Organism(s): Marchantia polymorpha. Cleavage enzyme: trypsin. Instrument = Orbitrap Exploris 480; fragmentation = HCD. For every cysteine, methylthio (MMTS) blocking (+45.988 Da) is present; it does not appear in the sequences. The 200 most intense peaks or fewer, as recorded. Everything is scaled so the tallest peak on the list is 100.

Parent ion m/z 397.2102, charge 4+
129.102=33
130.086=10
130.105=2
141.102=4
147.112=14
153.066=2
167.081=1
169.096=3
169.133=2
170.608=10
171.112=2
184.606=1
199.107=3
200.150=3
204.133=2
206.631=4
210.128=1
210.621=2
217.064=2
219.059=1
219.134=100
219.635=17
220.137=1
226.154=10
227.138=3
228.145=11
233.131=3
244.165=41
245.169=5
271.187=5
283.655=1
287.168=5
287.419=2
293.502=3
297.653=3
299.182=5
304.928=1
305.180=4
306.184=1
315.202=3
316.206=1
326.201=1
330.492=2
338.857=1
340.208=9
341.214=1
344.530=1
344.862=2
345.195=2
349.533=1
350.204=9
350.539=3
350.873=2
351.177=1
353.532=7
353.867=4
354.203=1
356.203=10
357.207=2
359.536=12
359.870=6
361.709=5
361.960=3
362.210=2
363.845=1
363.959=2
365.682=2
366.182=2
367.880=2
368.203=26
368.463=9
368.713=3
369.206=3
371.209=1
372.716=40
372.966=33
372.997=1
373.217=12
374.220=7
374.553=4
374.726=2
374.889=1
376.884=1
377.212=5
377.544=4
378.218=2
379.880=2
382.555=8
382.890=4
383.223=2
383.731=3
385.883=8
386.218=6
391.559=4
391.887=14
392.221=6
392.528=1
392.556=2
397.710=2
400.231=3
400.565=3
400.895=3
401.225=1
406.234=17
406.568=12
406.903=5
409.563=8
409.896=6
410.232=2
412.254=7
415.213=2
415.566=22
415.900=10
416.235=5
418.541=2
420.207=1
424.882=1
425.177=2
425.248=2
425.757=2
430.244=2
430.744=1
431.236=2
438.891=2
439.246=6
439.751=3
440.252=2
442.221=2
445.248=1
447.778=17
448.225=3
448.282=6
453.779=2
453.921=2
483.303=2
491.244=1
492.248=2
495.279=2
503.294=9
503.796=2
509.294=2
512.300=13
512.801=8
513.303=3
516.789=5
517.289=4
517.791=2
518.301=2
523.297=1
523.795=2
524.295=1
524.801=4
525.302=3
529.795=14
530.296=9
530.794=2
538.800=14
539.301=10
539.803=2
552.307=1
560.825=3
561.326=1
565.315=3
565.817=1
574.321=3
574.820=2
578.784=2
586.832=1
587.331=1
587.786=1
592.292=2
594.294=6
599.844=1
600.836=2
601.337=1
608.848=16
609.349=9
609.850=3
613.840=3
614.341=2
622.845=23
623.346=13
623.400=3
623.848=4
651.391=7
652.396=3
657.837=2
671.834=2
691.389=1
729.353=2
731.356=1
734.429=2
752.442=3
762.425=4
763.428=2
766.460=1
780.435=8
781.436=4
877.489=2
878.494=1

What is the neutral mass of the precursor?
The value is 1584.812 Da, the product of (m/z − 1.00728) and 4.

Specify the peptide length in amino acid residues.
14 residues.

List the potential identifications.
RAAS[+79.9663]PEKRPTPAPK (0.99)

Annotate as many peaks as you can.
[(129.102, "y1-H2O"), (130.086, "y1-NH3"), (130.105, "y1-H2O iso1"), (147.112, "y1"), (184.606, "b4-H3PO4++"), (200.150, "a2"), (206.631, "y4++"), (226.154, "y2-H2O"), (227.138, "y2-NH3"), (228.145, "b2"), (233.131, "b5-H3PO4++"), (244.165, "y2"), (245.169, "y2 iso1"), (271.187, "a3"), (297.653, "b6-H3PO4++"), (299.182, "b3"), (315.202, "y3"), (316.206, "y3 iso1"), (368.203, "b4-H3PO4"), (369.206, "b4-H3PO4 iso1"), (372.716, "precursor-H3PO4++++"), (372.966, "precursor-H3PO4++++ iso1"), (373.217, "precursor-H3PO4++++ iso2"), (383.731, "y7++"), (412.254, "y4"), (447.778, "y8++"), (448.225, "b12+++"), (448.282, "y8++ iso1"), (483.303, "int(KRPT)"), (503.294, "y9-H2O++"), (503.796, "y9-H2O++ iso1"), (512.300, "y9++"), (512.801, "y9++ iso1"), (513.303, "y9++ iso2"), (538.800, "b10-H3PO4++"), (539.301, "b10-H3PO4++ iso1"), (539.803, "b10-H3PO4++ iso2"), (552.307, "y10-NH3++"), (560.825, "y10++"), (561.326, "y10++ iso1"), (578.784, "b10-H2O++"), (587.331, "b11-H3PO4++"), (587.786, "b10++"), (594.294, "b6-H3PO4"), (622.845, "b12-H3PO4++"), (623.346, "b12-H3PO4++ iso1"), (623.848, "b12-H3PO4++ iso2"), (671.834, "b12++"), (766.460, "y7")]